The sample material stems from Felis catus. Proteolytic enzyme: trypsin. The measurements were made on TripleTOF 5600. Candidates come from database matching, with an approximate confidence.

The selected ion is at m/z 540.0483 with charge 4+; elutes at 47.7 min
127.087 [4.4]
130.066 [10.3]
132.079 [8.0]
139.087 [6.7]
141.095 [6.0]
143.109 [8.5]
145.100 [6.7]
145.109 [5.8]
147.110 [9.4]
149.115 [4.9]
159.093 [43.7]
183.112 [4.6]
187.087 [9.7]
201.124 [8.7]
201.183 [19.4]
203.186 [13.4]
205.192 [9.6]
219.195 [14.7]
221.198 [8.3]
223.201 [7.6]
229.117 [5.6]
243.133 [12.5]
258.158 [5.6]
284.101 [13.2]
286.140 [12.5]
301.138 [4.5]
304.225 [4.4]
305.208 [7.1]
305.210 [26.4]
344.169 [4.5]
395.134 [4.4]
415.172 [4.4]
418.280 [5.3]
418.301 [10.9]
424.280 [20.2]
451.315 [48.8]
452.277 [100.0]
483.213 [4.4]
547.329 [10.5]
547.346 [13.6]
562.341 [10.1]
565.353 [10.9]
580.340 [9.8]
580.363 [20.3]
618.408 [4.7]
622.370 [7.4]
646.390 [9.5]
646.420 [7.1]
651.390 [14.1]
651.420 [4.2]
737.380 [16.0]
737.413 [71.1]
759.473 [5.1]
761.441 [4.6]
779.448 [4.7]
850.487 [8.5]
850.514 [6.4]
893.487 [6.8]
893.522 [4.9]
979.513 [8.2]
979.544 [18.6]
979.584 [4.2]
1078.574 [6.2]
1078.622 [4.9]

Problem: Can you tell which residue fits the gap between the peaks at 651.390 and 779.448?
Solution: The peaks are 128.058 apart, matching glutamine (Q) with residue mass 128.059.

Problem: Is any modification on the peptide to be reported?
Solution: Yes, it bears an iTRAQ 8-plex tag on the N-terminus and an iTRAQ 8-plex tag on K13.

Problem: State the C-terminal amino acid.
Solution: K = lysine.

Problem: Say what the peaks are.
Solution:
* 451.315 = y1 +K(+304.21)
* 580.363 = y2 +E
* 651.390 = y3 +A
* 779.448 = y4 +Q
* 893.487 = y5 +N
* 452.277 = b1 +(+304.21)-F
* 565.353 = b2 +L
* 622.370 = b3 +G
* 737.413 = b4 +D
* 850.487 = b5 +I
* 979.544 = b6 +E
* 1078.622 = b7 +V
* 562.341 = y2-H2O
* 761.441 = y4-H2O
* 547.346 = b2-H2O
* 424.280 = a1
* 201.124 = int. DI-CO
* 229.117 = int. DI
* 243.133 = int. IE
* 159.093 = imm. W
* 305.210 = cleaved tag

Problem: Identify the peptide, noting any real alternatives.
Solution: {"(+304.21)-FLGDIEVWNQAEK(+304.21)": "confident"}

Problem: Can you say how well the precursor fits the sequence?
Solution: That is an error of -4.0 ppm, since the calculated m/z is 540.0505.

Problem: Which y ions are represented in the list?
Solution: y1, y2, y3, y4 and y5.